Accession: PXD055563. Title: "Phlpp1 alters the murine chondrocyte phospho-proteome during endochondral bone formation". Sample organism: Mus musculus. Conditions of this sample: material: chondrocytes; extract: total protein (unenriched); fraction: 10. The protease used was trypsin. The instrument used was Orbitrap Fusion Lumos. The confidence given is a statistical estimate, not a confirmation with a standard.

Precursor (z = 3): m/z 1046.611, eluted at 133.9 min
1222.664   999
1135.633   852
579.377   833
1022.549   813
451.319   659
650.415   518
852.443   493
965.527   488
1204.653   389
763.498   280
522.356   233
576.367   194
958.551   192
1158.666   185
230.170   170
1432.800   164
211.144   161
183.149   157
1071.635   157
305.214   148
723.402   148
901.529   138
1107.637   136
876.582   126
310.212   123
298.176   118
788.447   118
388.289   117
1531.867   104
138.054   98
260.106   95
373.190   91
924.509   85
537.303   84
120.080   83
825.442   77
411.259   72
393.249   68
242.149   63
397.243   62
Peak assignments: 183.149 [int(PI-CO)]; 211.144 [int(PI)]; 242.149 [int(QL)]; 260.106 [int(MQ)]; 298.176 [int(ISP)]; 305.214 [cleaved tag]; 310.212 [int(PIV)]; 373.190 [int(IMQ)]; 397.243 [int(SPIV)]; 411.259 [int(ISPI)]; 451.319 [y1]; 522.356 [y2]; 576.367 [b3]; 579.377 [y3]; 650.415 [y4]; 723.402 [b4]; 763.498 [y5]; 788.447 [b5-CH4SO]; 852.443 [b5]; 876.582 [y6]; 901.529 [b6-CH4SO]; 958.551 [b7-CH4SO]; 965.527 [b6]; 1022.549 [b7]; 1071.635 [b8-CH4SO]; 1107.637 [a8]; 1135.633 [b8]; 1158.666 [b9-CH4SO]; 1204.653 [b9-H2O]; 1222.664 [b9]; 1432.800 [b11]; 1531.867 [b12]
Leading candidate: [TMTpro]-GTLM[Oxidation]ELGISPIVTSGLIMQLLAGAK[TMTpro]
Conf.: very high, 99%
Share of listed intensity explained: 92%
Measured neutral mass: 3136.811 Da
Order not fixed by the main ion series: G1-L3, P10-I11, T13-Q19